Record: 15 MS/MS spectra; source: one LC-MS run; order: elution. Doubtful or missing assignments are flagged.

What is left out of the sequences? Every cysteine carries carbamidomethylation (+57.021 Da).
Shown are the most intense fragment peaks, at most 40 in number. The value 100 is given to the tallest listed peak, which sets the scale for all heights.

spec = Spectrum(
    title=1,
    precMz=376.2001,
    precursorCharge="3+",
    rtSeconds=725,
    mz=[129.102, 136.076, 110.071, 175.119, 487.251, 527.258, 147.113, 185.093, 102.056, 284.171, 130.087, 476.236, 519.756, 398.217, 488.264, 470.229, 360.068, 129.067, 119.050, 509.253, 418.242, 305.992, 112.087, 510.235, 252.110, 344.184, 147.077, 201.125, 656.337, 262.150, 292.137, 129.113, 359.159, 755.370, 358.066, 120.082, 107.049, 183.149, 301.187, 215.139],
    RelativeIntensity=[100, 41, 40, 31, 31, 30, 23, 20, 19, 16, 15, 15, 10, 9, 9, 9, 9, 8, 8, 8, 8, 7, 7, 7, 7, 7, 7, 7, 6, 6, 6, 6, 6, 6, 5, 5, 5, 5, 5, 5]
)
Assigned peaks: {"y1 +K": 147.113, "y2 +H": 284.171, "y3 +N": 398.217, "y4 +E": 527.258, "y6 +DI": 755.370, "b5": 487.251, "y1-H2O": 129.102, "y1-NH3": 130.087, "y4-NH3": 510.235, "b5-NH3": 470.229, "int. VGSD": 359.159, "imm. E": 102.056, "imm. H": 110.071}
Leading candidate: KVGSDIENHK - confident, 98%
Bond coverage: 6 of 9 | Protein match: Farnesyl diphosphate synthase (ispA, Q18B64) | Residues whose order the peaks leave open: K1-S4

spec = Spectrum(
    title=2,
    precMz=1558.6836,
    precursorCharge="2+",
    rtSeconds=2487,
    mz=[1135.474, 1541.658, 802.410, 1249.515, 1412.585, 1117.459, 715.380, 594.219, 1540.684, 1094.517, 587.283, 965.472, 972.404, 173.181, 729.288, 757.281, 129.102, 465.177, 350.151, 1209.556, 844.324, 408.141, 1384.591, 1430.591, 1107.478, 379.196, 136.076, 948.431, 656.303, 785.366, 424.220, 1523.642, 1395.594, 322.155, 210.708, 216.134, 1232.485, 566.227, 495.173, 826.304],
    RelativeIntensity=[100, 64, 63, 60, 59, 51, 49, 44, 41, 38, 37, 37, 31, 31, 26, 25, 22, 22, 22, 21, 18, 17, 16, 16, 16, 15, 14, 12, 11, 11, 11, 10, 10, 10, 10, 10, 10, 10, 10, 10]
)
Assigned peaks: nothing assigned
Leading candidate: no confident match

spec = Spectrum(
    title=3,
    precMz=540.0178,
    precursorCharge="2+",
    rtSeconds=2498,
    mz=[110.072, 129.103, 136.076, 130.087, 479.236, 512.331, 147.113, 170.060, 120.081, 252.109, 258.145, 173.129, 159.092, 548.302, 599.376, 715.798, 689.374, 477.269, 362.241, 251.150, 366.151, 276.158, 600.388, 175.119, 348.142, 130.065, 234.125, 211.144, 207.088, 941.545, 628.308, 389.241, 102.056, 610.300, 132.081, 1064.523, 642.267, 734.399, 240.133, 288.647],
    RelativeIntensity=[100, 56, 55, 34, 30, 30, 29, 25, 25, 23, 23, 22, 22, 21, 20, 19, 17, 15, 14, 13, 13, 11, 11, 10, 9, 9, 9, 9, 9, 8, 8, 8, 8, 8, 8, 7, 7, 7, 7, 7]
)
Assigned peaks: nothing assigned
Leading candidate: no reliable match
Part of the spectrum fits: HNNLPLLEK (2+, m/z 539.31): y1 147.113, b2 252.109, y2 276.158, b3 366.151, y3 389.241, b4 479.236, y5 599.376, b6 689.374

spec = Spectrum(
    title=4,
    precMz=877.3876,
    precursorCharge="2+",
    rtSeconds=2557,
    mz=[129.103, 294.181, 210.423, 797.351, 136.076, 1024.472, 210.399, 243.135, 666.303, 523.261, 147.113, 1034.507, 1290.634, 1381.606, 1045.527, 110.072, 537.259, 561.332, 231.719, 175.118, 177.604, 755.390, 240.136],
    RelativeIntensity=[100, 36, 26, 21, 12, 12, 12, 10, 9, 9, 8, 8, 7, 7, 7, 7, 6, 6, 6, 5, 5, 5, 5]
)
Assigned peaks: {"y1 +K": 147.113, "y2 +F": 294.181, "y4 +QD": 537.259, "y5 +E": 666.303, "y6 +M": 797.351, "y8 +NL": 1024.472, "y11 +NNE": 1381.606, "y1-H2O": 129.103}
Leading candidate: DEKNNENLMEQDFK - confident, 99%
Bond coverage: 7 of 13 | Protein match: Peptidase propeptide and ypeb domain protein (CD630_16220, Q186H8) | Residues whose order the peaks leave open: D1-K3, N4-E6, N7-L8, Q11-D12

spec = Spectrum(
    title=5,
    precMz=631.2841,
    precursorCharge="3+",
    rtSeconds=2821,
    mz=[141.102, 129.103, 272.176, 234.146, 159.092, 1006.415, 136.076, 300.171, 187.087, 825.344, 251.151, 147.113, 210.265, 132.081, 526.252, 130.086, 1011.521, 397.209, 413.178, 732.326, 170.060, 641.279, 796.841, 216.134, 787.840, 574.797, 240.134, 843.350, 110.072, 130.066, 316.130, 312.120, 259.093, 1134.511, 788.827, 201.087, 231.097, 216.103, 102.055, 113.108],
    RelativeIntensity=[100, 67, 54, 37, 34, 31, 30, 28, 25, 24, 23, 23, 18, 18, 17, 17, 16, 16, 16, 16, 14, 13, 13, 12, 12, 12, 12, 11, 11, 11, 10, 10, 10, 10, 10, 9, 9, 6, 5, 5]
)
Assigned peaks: nothing assigned
Leading candidate: unidentified

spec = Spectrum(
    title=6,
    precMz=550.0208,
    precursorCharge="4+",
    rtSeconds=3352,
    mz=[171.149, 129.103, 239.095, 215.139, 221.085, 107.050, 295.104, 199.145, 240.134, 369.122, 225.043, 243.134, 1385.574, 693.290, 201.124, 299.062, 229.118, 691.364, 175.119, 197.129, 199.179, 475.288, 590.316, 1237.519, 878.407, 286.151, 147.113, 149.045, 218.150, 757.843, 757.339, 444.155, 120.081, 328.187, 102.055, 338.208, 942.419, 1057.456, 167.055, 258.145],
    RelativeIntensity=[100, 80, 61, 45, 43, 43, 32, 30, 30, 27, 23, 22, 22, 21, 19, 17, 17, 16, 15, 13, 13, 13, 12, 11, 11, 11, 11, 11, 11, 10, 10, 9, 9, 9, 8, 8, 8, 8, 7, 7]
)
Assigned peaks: nothing assigned
Leading candidate: no peptide assigned

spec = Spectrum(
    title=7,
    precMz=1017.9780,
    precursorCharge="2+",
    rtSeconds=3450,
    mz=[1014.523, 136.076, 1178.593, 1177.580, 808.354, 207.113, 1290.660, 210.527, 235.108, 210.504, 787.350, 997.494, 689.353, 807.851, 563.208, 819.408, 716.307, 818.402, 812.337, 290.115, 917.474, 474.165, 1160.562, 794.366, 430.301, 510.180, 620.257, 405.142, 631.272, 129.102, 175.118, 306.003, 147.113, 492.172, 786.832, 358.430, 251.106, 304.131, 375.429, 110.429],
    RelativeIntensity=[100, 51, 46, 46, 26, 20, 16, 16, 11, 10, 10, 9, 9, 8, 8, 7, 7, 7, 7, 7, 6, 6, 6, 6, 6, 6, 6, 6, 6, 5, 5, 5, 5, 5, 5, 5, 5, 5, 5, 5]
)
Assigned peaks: nothing assigned
Leading candidate: none found

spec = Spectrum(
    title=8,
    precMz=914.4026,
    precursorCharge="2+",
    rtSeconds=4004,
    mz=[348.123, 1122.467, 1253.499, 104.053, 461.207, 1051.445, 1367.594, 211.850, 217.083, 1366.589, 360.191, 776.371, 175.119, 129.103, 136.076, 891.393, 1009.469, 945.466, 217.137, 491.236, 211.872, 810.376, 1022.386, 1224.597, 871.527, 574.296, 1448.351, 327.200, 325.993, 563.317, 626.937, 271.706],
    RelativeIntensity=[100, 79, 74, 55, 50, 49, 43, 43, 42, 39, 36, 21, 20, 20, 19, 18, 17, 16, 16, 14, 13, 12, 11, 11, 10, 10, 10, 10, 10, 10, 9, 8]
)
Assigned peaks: nothing assigned
Leading candidate: unidentified
Part of the spectrum fits: TDMIIMACDQCAIER (2+, m/z 913.89): y1 175.119, b2 217.083, b3 348.123, b4 461.207, b7 776.371, y7 891.393, y9 1122.467, y10 1253.499, y11 1366.589

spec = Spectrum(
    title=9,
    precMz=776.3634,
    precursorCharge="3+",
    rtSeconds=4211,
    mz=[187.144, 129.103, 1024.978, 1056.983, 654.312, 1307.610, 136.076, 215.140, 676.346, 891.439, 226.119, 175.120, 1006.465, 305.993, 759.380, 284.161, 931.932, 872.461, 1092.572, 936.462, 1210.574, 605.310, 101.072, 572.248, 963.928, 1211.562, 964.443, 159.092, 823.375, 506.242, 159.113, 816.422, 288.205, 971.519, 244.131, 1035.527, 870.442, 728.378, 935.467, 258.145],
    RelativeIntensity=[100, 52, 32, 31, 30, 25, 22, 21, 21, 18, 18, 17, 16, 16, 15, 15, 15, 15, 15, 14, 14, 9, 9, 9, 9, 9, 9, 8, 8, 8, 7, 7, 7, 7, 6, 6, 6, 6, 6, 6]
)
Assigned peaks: {"y1 +R": 175.120, "y4 +EMA": 506.242, "y5 +V": 605.310, "y6 +A": 676.346, "y7 +M[+15.9949]": 823.375, "y8 +L": 936.462, "y9 +V": 1035.527, "y16 2+": 963.928, "y18 2+ +SV": 1056.983, "b2 +TI": 215.140, "y13-H2O 2+": 759.380, "y16-CH4SO 2+": 931.932, "y18-CH4SO 2+": 1024.978, "b3-H2O": 284.161, "a2": 187.144, "int. DK": 244.131, "int. KE": 258.145, "imm. Q": 101.072}
Leading candidate: TISVACCQDKEVLM[+15.9949]AVEMAR - probable, 90%
Bond coverage: 9 of 19 | Protein match: Phosphate butyryltransferase (ptb, Q18CK4) | Residues whose order the peaks leave open: T1-I2, S3-V4, A5-E11, E17-A19

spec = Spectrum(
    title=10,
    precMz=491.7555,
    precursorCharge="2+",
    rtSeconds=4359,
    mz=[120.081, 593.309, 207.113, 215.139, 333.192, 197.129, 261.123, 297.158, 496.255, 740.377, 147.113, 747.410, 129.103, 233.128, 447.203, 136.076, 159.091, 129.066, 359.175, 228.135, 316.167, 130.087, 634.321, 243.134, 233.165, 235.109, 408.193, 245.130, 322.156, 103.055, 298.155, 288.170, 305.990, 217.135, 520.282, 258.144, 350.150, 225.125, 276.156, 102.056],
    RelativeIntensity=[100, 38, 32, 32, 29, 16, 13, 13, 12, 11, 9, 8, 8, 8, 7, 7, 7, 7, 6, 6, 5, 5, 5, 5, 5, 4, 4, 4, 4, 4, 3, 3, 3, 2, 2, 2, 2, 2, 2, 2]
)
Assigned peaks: {"y1 +K": 147.113, "y2 +W": 333.192, "y3 +Y": 496.255, "y4 +P": 593.309, "y4 2+": 297.158, "y5 +F": 740.377, "b2 +EI": 243.134, "y1-H2O": 129.103, "y1-NH3": 130.087, "y2-NH3": 316.167, "b2-H2O": 225.125, "a1": 102.056, "a2": 215.139, "int. FP-CO": 217.135, "int. PY-CO": 233.128, "int. FP": 245.130, "int. PY": 261.123, "int. YW-CO": 322.156, "int. YW": 350.150, "int. FPY": 408.193, "int. PYW": 447.203, "imm. F": 120.081, "imm. Y": 136.076, "imm. W": 159.091}
Leading candidate: EIFPYWK - probable, 90%
Bond coverage: 5 of 6 | Protein match: Formate acetyltransferase (Pyruvate formate-lyase) (pflD, Q18AX8) | Residues whose order the peaks leave open: E1-I2

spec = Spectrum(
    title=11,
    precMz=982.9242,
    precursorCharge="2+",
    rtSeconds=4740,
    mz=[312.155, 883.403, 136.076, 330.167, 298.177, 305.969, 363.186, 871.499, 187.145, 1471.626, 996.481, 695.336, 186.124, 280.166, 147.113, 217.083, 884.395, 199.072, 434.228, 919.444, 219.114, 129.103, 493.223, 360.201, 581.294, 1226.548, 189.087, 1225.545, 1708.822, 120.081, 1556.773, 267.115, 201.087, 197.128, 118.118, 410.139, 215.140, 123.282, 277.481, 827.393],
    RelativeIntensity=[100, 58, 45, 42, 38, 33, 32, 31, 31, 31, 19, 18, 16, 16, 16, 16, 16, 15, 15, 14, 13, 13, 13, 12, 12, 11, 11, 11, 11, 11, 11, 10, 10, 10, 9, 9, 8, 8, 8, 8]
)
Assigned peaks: {"y1 +K": 147.113, "y3 +SE": 363.186, "y4 +A": 434.228, "y5 +F": 581.294, "y6 +N": 695.336, "y8 +GM": 883.403, "y9 +L": 996.481, "y11 +DN": 1225.545, "y13 +MD": 1471.626, "b2 +DT": 217.083, "b3 +I": 330.167, "b4 +Y": 493.223, "y1-H2O": 129.103, "b2-H2O": 199.072, "b3-H2O": 312.155, "a2": 189.087, "int. TI-CO": 187.145, "int. TI-H2O": 197.128, "int. TI": 215.140, "int. FA": 219.114, "int. YMD": 410.139, "imm. F": 120.081, "imm. Y": 136.076, "y11 isotope": 1226.548}
Leading candidate: DTIYMDDNLGMNFASEK at M+1 - probable, 90%
Bond coverage: 11 of 16 | Residues whose order the peaks leave open: D1-T2, M5-D6, D7-N8, G10-M11, S15-E16

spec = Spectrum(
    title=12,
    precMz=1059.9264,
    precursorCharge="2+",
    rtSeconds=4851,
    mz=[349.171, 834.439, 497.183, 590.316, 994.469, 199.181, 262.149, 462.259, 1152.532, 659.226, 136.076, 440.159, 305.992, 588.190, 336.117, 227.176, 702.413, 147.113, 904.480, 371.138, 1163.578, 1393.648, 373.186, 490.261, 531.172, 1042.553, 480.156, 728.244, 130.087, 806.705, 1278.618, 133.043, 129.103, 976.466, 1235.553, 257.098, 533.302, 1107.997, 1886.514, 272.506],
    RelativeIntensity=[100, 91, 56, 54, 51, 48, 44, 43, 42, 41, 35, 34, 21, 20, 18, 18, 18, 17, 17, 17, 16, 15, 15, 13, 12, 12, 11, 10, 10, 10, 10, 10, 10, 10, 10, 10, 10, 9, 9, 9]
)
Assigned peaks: {"y1 +K": 147.113, "y3 +SD": 349.171, "y4 +I": 462.259, "y5 +A": 533.302, "y6 +G": 590.316, "y8 +PF": 834.439, "y9 +C": 994.469, "y11 +SA": 1152.532, "y1-H2O": 129.103, "y1-NH3": 130.087, "y9-H2O": 976.466, "b3-NH3": 371.138, "b4-NH3": 531.172, "b5-NH3": 588.190, "b6-NH3": 659.226, "a1": 133.043, "int. PFGA": 373.186}
Leading candidate: CLNCGACMSACPFGAISDK - possible, 45%; alternatively CINCGACMSACPFGAISDK - possible, 45%
The I/L forms fit the peaks equally well.

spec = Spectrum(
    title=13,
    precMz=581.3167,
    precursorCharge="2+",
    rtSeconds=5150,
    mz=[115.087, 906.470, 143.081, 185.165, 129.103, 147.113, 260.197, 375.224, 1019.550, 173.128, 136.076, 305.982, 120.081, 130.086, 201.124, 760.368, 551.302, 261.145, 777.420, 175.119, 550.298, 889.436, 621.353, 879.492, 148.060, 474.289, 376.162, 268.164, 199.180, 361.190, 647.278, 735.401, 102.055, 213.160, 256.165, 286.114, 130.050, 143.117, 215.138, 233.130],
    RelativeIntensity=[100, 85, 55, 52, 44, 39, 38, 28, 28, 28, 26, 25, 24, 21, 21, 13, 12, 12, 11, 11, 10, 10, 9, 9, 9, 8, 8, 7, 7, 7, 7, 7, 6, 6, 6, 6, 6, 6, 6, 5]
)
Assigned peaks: nothing assigned
Leading candidate: no peptide assigned

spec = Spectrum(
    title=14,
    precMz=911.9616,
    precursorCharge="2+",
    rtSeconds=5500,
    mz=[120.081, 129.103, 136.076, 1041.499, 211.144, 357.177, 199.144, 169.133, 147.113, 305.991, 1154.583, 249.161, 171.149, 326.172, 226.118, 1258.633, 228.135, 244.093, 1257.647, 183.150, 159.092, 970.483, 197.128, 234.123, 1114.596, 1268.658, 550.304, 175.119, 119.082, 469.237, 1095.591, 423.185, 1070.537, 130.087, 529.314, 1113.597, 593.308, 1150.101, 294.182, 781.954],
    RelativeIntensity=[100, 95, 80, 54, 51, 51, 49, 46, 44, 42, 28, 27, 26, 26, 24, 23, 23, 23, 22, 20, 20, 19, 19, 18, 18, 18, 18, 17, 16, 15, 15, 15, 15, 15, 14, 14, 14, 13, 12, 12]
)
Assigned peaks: nothing assigned
Leading candidate: not identified

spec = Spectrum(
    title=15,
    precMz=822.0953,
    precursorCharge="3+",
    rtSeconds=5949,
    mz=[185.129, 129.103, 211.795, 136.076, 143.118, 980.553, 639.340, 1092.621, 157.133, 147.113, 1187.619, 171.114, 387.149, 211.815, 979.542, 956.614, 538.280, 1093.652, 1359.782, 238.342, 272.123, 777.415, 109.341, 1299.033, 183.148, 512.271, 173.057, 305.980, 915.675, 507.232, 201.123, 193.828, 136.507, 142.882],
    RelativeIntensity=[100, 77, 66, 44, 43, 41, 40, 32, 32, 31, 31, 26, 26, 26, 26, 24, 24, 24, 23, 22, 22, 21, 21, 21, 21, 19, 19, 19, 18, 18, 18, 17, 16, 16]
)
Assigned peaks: nothing assigned
Leading candidate: unassigned

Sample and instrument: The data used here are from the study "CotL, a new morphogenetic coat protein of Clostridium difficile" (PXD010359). Sample from Clostridioides difficile 630. Proteins were digested with trypsin. The fragmentation method was HCD, and the measurements were made on Q Exactive HF.